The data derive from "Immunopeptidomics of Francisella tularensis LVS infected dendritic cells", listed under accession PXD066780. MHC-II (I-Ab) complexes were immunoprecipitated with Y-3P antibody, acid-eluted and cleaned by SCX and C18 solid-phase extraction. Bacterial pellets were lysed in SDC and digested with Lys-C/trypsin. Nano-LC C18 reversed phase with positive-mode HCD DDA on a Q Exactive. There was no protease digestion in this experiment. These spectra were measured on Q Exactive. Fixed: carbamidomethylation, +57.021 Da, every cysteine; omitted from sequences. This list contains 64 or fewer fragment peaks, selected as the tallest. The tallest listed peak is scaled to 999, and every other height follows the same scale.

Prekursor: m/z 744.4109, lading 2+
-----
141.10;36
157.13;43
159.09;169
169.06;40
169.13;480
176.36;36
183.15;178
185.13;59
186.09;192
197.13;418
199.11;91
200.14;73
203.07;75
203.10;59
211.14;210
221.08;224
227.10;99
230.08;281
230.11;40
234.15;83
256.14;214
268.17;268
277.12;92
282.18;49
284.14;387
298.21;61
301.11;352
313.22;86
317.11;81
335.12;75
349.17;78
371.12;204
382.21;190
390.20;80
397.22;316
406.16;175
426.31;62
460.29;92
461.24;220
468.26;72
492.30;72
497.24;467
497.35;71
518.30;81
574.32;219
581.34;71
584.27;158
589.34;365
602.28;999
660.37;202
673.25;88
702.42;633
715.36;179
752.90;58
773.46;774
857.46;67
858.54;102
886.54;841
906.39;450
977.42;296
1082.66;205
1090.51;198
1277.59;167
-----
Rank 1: LAKFEIALPVANDS
Estimated confidence: 99%
PTMs: none | Calculated mass: 1486.8031 Da | Explained intensity: 70% | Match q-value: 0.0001 | Measured neutral mass: 1486.807 Da | Stretches of unproven order: L1-A2, D13-S14
Fragment assignments: 221.08 [y2], 335.12 [y3], 406.16 [y4], 602.28 [y6], 715.36 [y7], 185.13 [b2], 313.22 [b3], 460.29 [b4], 589.34 [b5], 702.42 [b6], 773.46 [b7], 886.54 [b8], 492.30 [b9^2+], 1082.66 [b10], 203.07 [y2-H2O], 317.11 [y3-H2O], 584.27 [y6-H2O], 157.13 [a2], 858.54 [a8], 169.13 [int(PV-CO)], 183.15 [int(LP-CO)], 186.09 [int(AN)], 197.13 [int(PV)], 200.14 [int(AK)], 211.14 [int(LP)], 230.08 [int(ND)], 268.17 [int(PVA)], 277.12 [int(FE)], 282.18 [int(ALP)], 298.21 [int(IAL)], 301.11 [int(AND)], 382.21 [int(PVAN)], 390.20 [int(FEI)], 461.24 [int(FEIA)], 497.24 [int(PVAND)], 518.30 [int(KFEI)]